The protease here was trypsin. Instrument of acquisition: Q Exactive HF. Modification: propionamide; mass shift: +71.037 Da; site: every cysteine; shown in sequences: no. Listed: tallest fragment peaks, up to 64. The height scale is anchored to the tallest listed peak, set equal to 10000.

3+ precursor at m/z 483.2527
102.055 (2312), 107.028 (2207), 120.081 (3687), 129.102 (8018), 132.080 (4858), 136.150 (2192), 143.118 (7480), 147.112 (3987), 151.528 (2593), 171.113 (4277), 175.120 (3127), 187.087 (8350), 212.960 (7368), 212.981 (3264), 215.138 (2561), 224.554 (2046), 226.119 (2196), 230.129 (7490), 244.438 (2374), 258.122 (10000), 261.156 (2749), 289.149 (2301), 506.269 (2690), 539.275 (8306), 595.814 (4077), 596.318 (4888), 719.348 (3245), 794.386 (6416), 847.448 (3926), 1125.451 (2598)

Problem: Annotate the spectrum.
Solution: 147.11 y1 +K; 261.16 y2 +N; 719.35 y6; 847.45 y7 +K; 539.28 y9++ +TE; 595.81 y10++ +L; 258.12 b2 +AW; 129.10 y1-H2O; 230.13 a2; 102.06 imm E; 596.32 y10++ iso1

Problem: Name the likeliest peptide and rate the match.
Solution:
1. AWLTEKEESLNK	99%